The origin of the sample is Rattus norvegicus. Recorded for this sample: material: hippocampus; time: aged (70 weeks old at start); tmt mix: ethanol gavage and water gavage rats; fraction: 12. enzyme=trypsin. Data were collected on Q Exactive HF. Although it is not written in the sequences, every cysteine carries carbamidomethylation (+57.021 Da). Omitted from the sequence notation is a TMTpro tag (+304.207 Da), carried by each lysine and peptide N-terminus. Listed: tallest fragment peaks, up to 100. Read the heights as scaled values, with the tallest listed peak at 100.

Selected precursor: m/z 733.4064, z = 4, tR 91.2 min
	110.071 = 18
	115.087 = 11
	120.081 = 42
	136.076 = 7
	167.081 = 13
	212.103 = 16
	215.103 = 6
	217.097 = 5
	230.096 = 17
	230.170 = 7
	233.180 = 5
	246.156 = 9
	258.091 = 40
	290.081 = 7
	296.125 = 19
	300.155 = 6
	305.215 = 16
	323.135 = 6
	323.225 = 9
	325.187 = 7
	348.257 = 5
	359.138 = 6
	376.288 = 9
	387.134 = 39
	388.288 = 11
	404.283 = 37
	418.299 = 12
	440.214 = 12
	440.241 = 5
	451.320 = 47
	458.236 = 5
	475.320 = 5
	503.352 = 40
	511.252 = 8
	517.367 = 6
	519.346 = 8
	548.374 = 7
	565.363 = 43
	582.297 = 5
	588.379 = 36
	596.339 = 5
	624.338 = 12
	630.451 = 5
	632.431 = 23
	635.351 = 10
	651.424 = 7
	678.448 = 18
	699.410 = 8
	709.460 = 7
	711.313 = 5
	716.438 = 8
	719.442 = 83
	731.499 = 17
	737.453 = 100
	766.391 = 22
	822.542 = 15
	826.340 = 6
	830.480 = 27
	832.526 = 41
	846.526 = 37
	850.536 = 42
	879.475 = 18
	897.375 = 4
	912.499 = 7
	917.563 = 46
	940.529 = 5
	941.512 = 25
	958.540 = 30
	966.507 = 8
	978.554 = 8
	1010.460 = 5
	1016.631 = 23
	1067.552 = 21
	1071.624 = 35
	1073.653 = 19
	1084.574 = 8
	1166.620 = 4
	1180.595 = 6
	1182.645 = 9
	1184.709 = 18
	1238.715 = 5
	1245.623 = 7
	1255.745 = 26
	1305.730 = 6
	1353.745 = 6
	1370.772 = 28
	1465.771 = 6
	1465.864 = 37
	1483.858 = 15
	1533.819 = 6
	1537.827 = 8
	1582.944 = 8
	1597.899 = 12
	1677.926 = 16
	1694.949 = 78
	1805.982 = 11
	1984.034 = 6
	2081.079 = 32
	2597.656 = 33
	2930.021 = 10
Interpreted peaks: y1+ (451.32), y2+ (588.38), y3+ (716.44), y4+ (830.48), y5+ (958.54), y6+ (1071.62), y7+ (1184.71), y8+ (1255.75), y9+ (1370.77), y10+ (1483.86), y11+ (1597.90), y12+ (1694.95), y13++ (912.50), y14+ (1984.03), y15+ (2081.08), b1+ (404.28), b2+ (503.35), b4+ (737.45), b5+ (850.54), y3-NH3+ (699.41), y5-NH3+ (941.51), y8-NH3+ (1238.72), y9-NH3+ (1353.75), y12-NH3+ (1677.93), y13-H2O+ (1805.98), b4-H2O+ (719.44), b5-H2O+ (832.53), a1+ (376.29), a4+ (709.46), a5+ (822.54), internal PN (212.10), internal PC-CO (230.10), internal PC (258.09), internal CE (290.08), internal LDA (300.16), internal PNL (325.19), internal PCE (387.13), internal PNLD (440.21), internal PNLDA (511.25), internal PNLDAL (624.34), internal PCEPNL (711.31), imm H (110.07), imm F (120.08), whole tag (305.22)
Peptide candidates:
1. VVFSIPCEPNLDALIQNQHK	very high
PTMs: only the fixed ones
Monoisotopic mass: 2929.5981 Da
Error: -0.5 ppm
Share of listed intensity explained: 62%
Backbone bonds with an ion: 18 of 19
Protein: 5'-3' exoribonuclease 1 (Xrn1, D4ABN8)
Location: 887-906
Species: Rattus norvegicus
Order not fixed by the main ion series: F3-S4
Probably mixed in: LTIVDAVGFGDQINK [z=3] - b2+ (519.35), y2+ (565.36), b3+ (632.43), y3+ (678.45), b4+ (731.50), b5+ (846.53), b6+ (917.56), y6+ (978.55), b7+ (1016.63), b8+ (1073.65), y8+ (1182.65)